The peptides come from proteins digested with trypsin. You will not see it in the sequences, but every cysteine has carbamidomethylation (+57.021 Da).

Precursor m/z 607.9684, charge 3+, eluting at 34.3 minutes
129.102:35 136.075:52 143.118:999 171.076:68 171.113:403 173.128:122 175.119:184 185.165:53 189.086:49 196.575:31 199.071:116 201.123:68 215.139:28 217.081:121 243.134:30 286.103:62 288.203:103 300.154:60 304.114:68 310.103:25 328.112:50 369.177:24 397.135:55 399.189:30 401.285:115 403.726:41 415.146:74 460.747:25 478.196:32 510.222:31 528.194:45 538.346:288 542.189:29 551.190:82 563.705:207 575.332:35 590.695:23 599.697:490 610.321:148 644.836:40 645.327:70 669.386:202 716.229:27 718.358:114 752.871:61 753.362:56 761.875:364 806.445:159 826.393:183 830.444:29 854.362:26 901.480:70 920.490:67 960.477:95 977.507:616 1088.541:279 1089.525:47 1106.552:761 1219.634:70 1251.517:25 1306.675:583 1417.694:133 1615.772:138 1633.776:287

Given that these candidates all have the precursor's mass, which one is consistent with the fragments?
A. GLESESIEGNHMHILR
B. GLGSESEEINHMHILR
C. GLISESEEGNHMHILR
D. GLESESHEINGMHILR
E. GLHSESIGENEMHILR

A, namely GLESESIEGNHMHILR. A count of matched b and y ions gives 19 for A, 11 for B, 13 for C, 13 for D and 7 for E.

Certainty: 99%
Assigned peaks:
175.119 → y1
288.203 → y2
401.285 → y3
538.346 → y4
669.386 → y5
806.445 → y6
403.726 → y6^2
920.490 → y7
460.747 → y7^2
977.507 → y8
1106.552 → y9
1219.634 → y10
610.321 → y10^2
1306.675 → y11
718.358 → y12^2
761.875 → y13^2
826.393 → y14^2
171.113 → b2
300.154 → b3
960.477 → y8-17
1088.541 → y9-18
1089.525 → y9-17
644.836 → y11-18^2
645.327 → y11-17^2
1417.694 → y12-18
752.871 → y13-18^2
753.362 → y13-17^2
1633.776 → y14-18
369.177 → b4-18
143.118 → a2
173.128 → internal-SI-28
189.086 → internal-ES-28
199.071 → internal-ES-18
201.123 → internal-SI
215.139 → internal-LE-28
217.081 → internal-ES
243.134 → internal-LE
286.103 → internal-SES-18
304.114 → internal-SES